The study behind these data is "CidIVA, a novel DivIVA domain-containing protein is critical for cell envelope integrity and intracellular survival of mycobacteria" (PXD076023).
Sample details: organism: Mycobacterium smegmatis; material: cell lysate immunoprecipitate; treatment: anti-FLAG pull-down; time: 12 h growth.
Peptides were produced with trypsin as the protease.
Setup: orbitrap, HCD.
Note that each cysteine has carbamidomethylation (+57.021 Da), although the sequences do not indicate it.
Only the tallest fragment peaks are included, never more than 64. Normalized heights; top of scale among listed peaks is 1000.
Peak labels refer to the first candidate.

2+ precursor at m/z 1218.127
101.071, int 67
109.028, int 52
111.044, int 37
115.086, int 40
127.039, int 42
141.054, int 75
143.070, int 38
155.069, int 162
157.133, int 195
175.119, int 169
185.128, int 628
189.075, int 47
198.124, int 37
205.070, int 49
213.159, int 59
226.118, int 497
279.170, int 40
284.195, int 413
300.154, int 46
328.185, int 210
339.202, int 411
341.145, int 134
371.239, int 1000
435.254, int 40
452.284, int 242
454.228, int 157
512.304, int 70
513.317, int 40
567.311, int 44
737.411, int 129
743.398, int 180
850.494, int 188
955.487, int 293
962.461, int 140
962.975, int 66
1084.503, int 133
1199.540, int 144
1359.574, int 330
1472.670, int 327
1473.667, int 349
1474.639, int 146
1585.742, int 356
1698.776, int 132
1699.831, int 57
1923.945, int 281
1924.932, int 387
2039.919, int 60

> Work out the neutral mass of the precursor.
The value is 2434.239 Da, the product of (m/z − 1.00728) and 2.

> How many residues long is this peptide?
The peptide is 22 residues long.

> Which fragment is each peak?
175.119 is y1, 371.239 is y3, 743.398 is y7, 955.487 is y9, 1084.503 is y10, 1199.540 is y11, 1359.574 is y12, 1472.670 is y13, 1585.742 is y14, 1923.945 is y17, 962.461 is y17++, 185.128 is b2, 284.195 is b3, 512.304 is b5, 737.411 is b7, 850.494 is b8, 157.133 is a2, 198.124 is int PQ-CO, 213.159 is int LV, 226.118 is int PQ, 328.185 is int VLD, 339.202 is int PQI, 341.145 is int DPQ, 452.284 is int PQII, 454.228 is int LDPQ, 101.071 is immonium Q, 1473.667 is y13 M+1

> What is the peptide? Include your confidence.
ALVLDPQIILCDEPDSGLDPVR (0.99)

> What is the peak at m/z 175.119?
m/z: 175.119 | Ion: y1 | Description: the last residue (R), charge 1+